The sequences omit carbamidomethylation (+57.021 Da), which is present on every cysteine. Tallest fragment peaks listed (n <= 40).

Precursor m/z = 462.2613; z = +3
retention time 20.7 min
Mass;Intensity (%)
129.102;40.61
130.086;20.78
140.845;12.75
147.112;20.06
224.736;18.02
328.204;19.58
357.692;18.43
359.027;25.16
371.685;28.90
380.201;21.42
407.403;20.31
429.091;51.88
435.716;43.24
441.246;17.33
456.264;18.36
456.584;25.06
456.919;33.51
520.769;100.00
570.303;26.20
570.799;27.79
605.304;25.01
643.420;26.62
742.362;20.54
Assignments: 147.112 y1 +K, 643.420 y6, 605.304 b5, 742.362 b6 +H, 371.685 b6(2+), 435.716 b7(2+) +Q, 520.769 b9(2+) +LG, 570.303 b10(2+) +V, 129.102 y1-H2O, 130.086 y1-NH3, 456.264 p-H2O(3+), 456.584 p-NH3(3+), 456.919 p-NH3(3+)+i, 570.799 b10(2+)+i
Top hit: ATRFEHQLGVVK
Estimated confidence: 0.99
Mods: none
Formula: C62H101N19O17
Precursor mass error: -0.2 ppm
Intensity explained: 69%
Residues whose order the peaks leave open: A1-E5, L8-G9

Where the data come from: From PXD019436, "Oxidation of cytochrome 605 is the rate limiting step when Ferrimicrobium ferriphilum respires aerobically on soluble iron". Sample origin: Ferrimicrobium acidiphilum DSM 19497. Recorded for this sample: strain: DSM 19497; material: cells. Peptides were produced with trypsin as the protease. Fragmentation was carried out by HCD, with Orbitrap Fusion as the instrument.